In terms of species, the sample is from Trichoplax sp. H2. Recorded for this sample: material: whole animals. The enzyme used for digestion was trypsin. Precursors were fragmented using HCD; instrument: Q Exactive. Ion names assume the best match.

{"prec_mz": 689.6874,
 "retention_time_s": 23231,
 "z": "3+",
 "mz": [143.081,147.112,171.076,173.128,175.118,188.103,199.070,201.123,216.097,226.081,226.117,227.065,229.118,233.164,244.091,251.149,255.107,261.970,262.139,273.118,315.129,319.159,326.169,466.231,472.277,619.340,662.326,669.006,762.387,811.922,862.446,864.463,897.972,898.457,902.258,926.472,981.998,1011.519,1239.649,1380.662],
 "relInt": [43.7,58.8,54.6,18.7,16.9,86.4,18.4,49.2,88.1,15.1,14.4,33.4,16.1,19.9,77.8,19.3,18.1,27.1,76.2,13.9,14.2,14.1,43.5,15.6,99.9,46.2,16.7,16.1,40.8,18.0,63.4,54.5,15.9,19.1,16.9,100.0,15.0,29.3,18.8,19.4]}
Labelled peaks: {"y1": 147.112, "y2": 262.139, "y4": 472.277, "y5": 619.340, "y12²⁺": 762.387, "y13²⁺": 811.922, "y14²⁺": 862.446, "y15²⁺": 897.972, "y16²⁺": 926.472, "b2": 216.097, "b3": 273.118, "b2-NH3": 199.070, "b3-H2O": 255.107, "a2": 188.103, "int TV-CO": 173.128, "int TV": 201.123, "int LD": 229.118, "int PLD": 326.169}
Proposed peptide: NTGATVMRPLMFEFPLDK - very strong, 99%
Mods: none; Elemental formula: C93H147N23O26S2; Precursor mass error: +3.6 ppm; Cleavages seen: 9 of 17; Precursor neutral mass: 2066.040 Da